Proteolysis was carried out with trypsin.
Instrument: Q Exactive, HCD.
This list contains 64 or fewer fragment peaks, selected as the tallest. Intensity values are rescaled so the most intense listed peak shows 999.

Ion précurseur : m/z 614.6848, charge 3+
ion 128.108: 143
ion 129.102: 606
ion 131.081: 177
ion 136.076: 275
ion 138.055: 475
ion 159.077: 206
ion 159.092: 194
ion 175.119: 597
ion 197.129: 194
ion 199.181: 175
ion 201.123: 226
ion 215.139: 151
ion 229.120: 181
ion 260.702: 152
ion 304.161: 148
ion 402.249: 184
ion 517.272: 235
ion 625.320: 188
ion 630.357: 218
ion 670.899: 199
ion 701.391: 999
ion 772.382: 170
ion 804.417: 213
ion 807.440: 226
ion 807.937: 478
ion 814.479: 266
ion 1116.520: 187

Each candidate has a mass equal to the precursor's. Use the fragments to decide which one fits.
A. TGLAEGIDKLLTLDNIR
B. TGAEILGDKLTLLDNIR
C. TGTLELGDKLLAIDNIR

TGTLELGDKLLAIDNIR, listed as C. A count of matched b and y ions gives 5 for A, 5 for B and 8 for C.

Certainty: 99%
Ion assignments:
mz,ion
131.081,a2
159.077,b2
175.119,y1
197.129,internal TL-H2O
201.123,internal ID-CO
215.139,internal TL
229.120,internal ID
402.249,y3
517.272,y4
630.357,y5
670.899,y12²⁺
701.391,y6
814.479,y7